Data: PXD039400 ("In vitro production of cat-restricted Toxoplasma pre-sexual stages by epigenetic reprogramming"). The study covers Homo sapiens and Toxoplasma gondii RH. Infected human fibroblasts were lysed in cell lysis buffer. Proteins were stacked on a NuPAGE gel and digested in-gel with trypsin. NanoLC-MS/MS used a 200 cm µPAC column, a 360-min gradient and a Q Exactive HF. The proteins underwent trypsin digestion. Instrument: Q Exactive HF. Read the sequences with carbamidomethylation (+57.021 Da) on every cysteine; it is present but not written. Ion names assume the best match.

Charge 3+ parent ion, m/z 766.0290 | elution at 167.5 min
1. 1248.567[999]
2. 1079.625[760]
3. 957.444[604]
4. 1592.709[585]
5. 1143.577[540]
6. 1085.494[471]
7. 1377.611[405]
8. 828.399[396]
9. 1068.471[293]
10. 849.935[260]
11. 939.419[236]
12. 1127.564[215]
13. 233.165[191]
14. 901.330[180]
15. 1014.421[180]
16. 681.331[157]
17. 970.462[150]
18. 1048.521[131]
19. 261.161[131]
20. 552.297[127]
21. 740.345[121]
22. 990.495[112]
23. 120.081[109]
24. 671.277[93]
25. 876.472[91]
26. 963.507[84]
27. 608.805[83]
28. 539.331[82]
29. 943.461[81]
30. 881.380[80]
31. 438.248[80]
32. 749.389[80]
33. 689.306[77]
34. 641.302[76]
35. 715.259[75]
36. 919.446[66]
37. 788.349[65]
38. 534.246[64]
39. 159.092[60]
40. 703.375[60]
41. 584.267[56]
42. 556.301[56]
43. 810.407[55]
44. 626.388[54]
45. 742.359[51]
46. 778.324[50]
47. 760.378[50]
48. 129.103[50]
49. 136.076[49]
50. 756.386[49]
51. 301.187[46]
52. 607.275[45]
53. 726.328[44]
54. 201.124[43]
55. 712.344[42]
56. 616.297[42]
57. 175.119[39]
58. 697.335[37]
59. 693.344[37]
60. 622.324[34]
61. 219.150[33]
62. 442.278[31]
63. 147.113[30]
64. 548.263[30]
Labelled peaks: immonium F at 120.081, y1-H2O at 129.103, immonium Y at 136.076, y1 at 147.113, immonium W at 159.092, a2 at 233.165, b2 at 261.161, y3 at 301.187, y4 at 438.248, y9-H2O^2 at 534.246, y5 at 552.297, y6 at 681.331, y11^2 at 689.306, y13-NH3^2 at 788.349, y7 at 828.399, y14-NH3^2 at 881.380, y8-H2O at 939.419, y8 at 957.444, b9 at 1048.521, y9-NH3 at 1068.471, y9 at 1085.494, y10 at 1248.567, y11 at 1377.611, y13 at 1592.709
Ranking:
  IFVGTWNTEYQEFENHGPK: 99%
Calculated monoisotopic mass: 2295.0596 Da; Precursor error: +2.4 ppm; Backbone bonds with an ion: 12 of 18; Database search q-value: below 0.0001; Measured neutral mass: 2295.065 Da